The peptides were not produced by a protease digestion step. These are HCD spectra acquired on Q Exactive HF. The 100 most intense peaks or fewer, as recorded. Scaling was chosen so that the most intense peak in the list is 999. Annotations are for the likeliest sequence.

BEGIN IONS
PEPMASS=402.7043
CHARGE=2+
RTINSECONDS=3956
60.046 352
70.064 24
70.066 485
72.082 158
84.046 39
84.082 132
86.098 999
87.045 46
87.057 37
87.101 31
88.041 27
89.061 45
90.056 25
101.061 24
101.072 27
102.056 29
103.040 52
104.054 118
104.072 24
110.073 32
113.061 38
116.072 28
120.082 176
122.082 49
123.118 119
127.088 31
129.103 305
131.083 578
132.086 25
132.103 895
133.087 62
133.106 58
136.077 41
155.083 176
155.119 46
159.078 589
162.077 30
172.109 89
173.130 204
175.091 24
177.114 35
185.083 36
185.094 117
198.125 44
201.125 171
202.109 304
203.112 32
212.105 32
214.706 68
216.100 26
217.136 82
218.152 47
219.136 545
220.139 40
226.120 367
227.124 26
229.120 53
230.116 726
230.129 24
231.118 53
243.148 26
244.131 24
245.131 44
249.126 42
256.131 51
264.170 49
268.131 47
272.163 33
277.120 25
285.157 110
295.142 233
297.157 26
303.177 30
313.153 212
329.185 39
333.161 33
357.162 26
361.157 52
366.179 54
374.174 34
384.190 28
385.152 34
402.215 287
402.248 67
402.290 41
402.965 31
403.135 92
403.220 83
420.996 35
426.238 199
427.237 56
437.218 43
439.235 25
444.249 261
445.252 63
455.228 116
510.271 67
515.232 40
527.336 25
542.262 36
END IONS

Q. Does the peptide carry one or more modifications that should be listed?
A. Modifications to report: none.

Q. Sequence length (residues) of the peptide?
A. Peptide length = 9 residues.

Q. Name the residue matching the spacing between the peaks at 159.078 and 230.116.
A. The residue mass of alanine (A) is 71.037, which matches the gap of 71.038.

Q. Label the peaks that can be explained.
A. 60.046 (a1), 70.064 (P immonium), 86.098 (L/I immonium), 87.101 (L/I immonium iso1), 104.054 (M immonium), 127.088 (internal-PG-CO), 131.083 (a2), 132.086 (a2 iso1), 132.103 (y1), 133.106 (y1 iso1), 155.083 (internal-PG), 159.078 (b2), 201.125 (y2-H2O), 212.105 (b3-H2O), 216.100 (internal-GAS), 219.136 (y2), 220.139 (y2 iso1), 226.120 (internal-PGA), 227.124 (internal-PGA iso1), 230.116 (b3), 231.118 (b3 iso1), 272.163 (y3-H2O), 313.153 (internal-PGAS), 329.185 (y4-H2O), 333.161 (a4), 357.162 (internal-AMPG), 361.157 (b4), 426.238 (y5-H2O), 427.237 (y5-H2O iso1), 444.249 (y5), 445.252 (y5 iso1), 515.232 (b6)

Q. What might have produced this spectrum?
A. SAAMPGASL (98%)

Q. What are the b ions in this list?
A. b2, b3, b4 and b6.

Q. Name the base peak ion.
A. The ion L/I immonium accounts for m/z 86.098: the immonium ion of leucine or isoleucine.

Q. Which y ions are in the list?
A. y1, y2 and y5.